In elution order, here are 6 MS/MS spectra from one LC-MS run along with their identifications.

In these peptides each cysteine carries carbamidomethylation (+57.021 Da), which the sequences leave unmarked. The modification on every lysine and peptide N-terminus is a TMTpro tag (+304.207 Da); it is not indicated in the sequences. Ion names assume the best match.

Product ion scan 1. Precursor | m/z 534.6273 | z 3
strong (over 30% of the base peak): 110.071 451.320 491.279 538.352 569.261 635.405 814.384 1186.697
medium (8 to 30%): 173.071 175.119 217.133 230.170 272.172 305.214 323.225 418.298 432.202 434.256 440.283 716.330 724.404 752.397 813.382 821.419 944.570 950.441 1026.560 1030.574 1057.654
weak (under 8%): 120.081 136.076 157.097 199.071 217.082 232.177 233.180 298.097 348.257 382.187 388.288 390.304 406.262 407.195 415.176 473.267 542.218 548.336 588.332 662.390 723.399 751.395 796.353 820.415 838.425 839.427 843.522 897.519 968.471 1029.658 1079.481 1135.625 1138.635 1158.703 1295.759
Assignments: 136.08 = imm Y | 305.21 = whole tag | 406.26 = a1 | 434.26 = b1 | 451.32 = y1 | 473.27 = b2-H2O | 491.28 = b2 | 538.35 = y2 | 588.33 = b3 | 635.41 = y3 | 723.40 = a4 | 751.40 = b4 | 820.42 = b5-H2O | 838.43 = b5
Possible peptides:
  EGPYSEPSK [0.99]

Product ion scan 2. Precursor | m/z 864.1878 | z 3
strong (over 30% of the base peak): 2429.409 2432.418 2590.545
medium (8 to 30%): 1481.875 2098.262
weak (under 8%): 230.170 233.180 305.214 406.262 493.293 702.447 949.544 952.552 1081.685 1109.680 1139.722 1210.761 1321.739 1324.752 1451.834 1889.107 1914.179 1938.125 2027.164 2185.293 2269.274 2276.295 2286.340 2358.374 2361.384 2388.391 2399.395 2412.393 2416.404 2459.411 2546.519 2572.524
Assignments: 305.21 = whole tag | 406.26 = b1 | 493.29 = b2 | 702.45 = y4 | 1081.69 = a5 | 1109.68 = b5 | 1139.72 = y8 | 1210.76 = y9 | 1451.83 = b9 | 1481.88 = y12 | 1889.11 = b13 | 1914.18 = y13 | 2098.26 = y15 | 2185.29 = y16 | 2590.55 = precursor
Possible peptides:
  TSPSKPSSAPALRPGPK [0.90]

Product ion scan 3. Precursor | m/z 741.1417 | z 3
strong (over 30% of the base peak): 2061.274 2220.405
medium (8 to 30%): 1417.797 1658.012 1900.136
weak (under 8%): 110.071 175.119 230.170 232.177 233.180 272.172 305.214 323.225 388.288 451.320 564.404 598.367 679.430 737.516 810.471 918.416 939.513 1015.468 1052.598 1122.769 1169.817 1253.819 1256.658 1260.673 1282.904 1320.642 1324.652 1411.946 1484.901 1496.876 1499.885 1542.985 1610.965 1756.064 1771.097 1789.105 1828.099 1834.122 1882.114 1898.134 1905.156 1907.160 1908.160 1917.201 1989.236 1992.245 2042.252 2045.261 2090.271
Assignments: 305.21 = whole tag | 451.32 = y1 | 564.40 = y2 | 679.43 = y3 | 737.52 = b1 | 810.47 = y4 | 939.51 = y5 | 1052.60 = y6 | 1169.82 = b2 | 1282.90 = b3 | 1411.95 = b4 | 1484.90 = y7 | 1542.99 = b5 | 1658.01 = b6 | 1771.10 = b7
Possible peptides:
  KKLEMDLK [0.90]

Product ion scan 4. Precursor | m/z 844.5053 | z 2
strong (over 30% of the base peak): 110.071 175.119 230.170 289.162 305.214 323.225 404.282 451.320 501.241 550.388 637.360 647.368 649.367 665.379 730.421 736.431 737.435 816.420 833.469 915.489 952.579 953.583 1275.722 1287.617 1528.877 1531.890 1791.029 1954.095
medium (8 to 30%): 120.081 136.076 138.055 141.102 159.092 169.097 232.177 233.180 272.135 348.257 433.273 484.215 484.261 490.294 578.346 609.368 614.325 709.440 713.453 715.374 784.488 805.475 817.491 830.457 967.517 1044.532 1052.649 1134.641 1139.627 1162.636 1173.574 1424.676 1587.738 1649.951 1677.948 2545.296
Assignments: 120.08 = imm F | 136.08 = imm Y | 305.21 = whole tag | 433.27 = b1 | 451.32 = y1 | 490.29 = b2 | 550.39 = y2 | 609.37 = a3 | 637.36 = b3 | 713.45 = y3 | 736.43 = b4 | 784.49 = y4 | 952.58 = y6
Possible peptides:
  QGFVPAAYVK [0.99]

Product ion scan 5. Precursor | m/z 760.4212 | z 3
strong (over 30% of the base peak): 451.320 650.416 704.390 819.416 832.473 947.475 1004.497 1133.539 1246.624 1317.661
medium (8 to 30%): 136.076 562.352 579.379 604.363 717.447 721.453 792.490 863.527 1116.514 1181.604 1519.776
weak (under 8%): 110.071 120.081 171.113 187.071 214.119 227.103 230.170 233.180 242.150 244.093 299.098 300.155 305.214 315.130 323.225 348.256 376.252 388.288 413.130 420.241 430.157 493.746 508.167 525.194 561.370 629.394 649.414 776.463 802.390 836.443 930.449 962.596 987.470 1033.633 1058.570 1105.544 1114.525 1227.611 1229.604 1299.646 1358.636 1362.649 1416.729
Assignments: 171.11 = internal-AV | 187.07 = internal-GE | 214.12 = internal-AAA | 242.15 = internal-AVA | 244.09 = internal-DQ | 300.16 = internal-GEL | 305.21 = whole tag | 315.13 = internal-QGE | 420.24 = b1 | 430.16 = internal-DQGE | 451.32 = y1 | 561.37 = y2-H2O | 562.35 = y2-NH3 | 579.38 = y2 | 650.42 = y3 | 704.39 = b4 | 721.45 = y4 | 792.49 = y5 | 802.39 = b5-NH3 | 819.42 = b5 | 863.53 = y6 | 930.45 = b6-NH3 | 947.48 = b6 | 962.60 = y7 | 987.47 = b7-NH3 | 1004.50 = b7 | 1033.63 = y8 | 1105.54 = a8 | 1116.51 = b8-NH3 | 1133.54 = b8 | 1229.60 = b9-NH3 | 1246.62 = b9 | 1299.65 = b10-H2O | 1317.66 = b10 | 1416.73 = b11
Possible peptides:
  DGNLDQGELAVAAAAQK [0.99]

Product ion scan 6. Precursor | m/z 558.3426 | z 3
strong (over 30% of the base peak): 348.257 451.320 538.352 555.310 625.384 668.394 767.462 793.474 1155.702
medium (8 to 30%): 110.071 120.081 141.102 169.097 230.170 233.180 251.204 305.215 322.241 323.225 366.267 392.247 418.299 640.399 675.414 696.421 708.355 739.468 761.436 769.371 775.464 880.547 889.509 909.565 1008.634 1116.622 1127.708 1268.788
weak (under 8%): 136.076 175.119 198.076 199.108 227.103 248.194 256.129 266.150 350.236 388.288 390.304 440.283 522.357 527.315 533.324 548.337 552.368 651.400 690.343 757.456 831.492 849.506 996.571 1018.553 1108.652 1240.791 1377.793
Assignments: 136.08 = imm Y | 141.10 = internal-PA-CO | 169.10 = internal-PA | 256.13 = internal-PAS | 305.22 = whole tag | 392.25 = b1 | 451.32 = y1 | 527.32 = a2 | 538.35 = y2 | 555.31 = b2 | 625.38 = y3 | 640.40 = a3 | 668.39 = b3 | 696.42 = y4 | 739.47 = a4 | 767.46 = b4 | 775.46 = y5-H2O | 793.47 = y5 | 880.55 = b5
Possible peptides:
  SYLVLPASSK [0.99]

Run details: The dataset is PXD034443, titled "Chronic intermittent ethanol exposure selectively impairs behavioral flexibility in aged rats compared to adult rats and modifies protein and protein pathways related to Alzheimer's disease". Biological source: Rattus norvegicus. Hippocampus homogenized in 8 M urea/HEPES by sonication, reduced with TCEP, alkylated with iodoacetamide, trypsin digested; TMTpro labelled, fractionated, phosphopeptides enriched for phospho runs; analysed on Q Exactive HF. Sample conditions: material: hippocampus; time: aged (70 weeks old at start); tmt mix: ethanol gavage and water gavage rats; fraction: 18. Digestion protease: trypsin. The spectra were recorded on Q Exactive HF.